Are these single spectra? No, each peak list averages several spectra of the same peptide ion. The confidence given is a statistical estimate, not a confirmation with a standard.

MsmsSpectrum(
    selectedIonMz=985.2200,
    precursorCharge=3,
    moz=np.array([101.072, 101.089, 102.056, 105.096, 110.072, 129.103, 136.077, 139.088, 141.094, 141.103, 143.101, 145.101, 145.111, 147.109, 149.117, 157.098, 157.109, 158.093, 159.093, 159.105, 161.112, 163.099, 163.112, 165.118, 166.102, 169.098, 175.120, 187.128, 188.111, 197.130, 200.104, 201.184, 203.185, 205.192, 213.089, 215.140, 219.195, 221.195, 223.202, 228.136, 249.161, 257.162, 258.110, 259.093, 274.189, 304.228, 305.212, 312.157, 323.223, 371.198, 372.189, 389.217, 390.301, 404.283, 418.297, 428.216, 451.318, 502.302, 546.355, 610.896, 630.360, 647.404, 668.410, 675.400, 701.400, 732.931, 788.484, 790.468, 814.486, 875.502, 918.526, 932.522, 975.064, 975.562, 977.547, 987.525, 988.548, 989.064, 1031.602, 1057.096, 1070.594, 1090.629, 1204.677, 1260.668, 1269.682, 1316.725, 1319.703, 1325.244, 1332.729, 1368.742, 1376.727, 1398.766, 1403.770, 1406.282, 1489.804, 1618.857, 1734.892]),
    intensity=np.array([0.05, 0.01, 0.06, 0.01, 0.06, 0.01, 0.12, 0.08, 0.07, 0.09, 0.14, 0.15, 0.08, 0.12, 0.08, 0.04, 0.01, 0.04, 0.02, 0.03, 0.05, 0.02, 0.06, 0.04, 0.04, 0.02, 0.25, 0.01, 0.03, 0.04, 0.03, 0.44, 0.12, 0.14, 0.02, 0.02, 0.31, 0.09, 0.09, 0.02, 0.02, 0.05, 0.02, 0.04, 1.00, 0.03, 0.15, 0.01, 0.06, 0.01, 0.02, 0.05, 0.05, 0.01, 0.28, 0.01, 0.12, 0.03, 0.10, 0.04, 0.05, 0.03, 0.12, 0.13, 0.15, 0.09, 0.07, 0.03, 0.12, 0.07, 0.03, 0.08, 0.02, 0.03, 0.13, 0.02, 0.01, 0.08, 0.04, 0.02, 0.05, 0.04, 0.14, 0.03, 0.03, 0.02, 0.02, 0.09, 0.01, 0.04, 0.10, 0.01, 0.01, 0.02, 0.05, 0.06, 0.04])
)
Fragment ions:
m/z 175.120: y(1) +R
m/z 274.189: y(2) +V
m/z 389.217: y(3) +D
m/z 502.302: y(4) +L
m/z 630.360: y(5) +Q
m/z 701.400: y(6) +A
m/z 814.486: y(7) +I
m/z 977.547: y(8) +Y
m/z 1090.629: y(9) +L
m/z 1204.677: y(10) +N
m/z 1319.703: y(11) +D
m/z 1376.727: y(12) +G
m/z 1489.804: y(13) +L
m/z 1618.857: y(14) +E
m/z 418.297: b(1) +[iTRAQ8plex]-L
m/z 546.355: b(2) +Q
m/z 675.400: b(3) +E
m/z 788.484: b(4) +L
m/z 610.896: b(5)^2+ +K[iTRAQ8plex]
m/z 668.410: b(6)^2+ +D
m/z 732.931: b(7)^2+ +E
m/z 875.502: b(10)^2+ +LGD
m/z 932.522: b(11)^2+ +N
m/z 989.064: b(12)^2+ +L
m/z 1070.594: b(13)^2+ +Y
m/z 157.109: y(1)-18
m/z 158.093: y(1)-17
m/z 257.162: y(2)-17
m/z 372.189: y(3)-17
m/z 390.301: a(1)
m/z 647.404: a(3)
m/z 200.104: internal AQ
m/z 228.136: internal NL
m/z 258.110: internal QE
m/z 371.198: internal QEL
m/z 428.216: internal AQLD
m/z 790.468: internal ELK[iTRAQ8plex]D
m/z 101.072: imm Q
m/z 102.056: imm E
m/z 136.077: imm Y
m/z 305.212: whole tag
Plausible peptides:
  [iTRAQ8plex]-LQELK[iTRAQ8plex]DELGDNLYIAQLDVR (secure)
Calculated monoisotopic mass: 2952.6382 Da; Intensity explained: 54%; Backbone bonds with an ion: 19 of 19; Protein: NADP-dependent 3-hydroxy acid dehydrogenase YdfG (ydfG, P39831)

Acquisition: Organism of origin: Escherichia coli. Ion dissociation was performed by HCD.